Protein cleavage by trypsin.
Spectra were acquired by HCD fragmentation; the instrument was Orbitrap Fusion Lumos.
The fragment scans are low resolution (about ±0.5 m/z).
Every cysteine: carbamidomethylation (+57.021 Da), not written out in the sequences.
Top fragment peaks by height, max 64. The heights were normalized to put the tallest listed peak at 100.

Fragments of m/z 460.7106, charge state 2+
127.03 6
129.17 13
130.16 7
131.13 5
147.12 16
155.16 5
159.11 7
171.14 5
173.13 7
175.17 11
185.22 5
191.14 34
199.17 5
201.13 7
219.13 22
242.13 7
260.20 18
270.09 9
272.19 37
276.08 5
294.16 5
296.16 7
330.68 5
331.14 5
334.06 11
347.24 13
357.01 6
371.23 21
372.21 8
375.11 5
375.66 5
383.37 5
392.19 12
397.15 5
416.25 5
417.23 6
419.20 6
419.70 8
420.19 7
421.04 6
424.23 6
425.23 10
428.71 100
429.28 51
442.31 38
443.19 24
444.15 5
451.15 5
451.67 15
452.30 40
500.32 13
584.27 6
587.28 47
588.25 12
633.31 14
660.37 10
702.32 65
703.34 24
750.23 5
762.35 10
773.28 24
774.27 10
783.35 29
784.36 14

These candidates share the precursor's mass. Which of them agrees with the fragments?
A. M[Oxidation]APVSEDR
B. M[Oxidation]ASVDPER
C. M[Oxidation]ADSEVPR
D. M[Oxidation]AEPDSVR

M[Oxidation]ADSEVPR, choice C. b and y ions matched: 5 for A, 4 for B, 11 for C and 4 for D.

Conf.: 99%
Ion assignments: y1 at 175.17 | a2 at 191.14 | b2-H2O at 201.13 | b2 at 219.13 | y2 at 272.19 | y5^2 at 294.16 | b3 at 334.06 | y3 at 371.23 | precursor-H2O^2 at 451.67 | y4 at 500.32 | y5 at 587.28 | y5+i at 588.25 | y6 at 702.32 | y6+i at 703.34 | y7 at 773.28 | y7+i at 774.27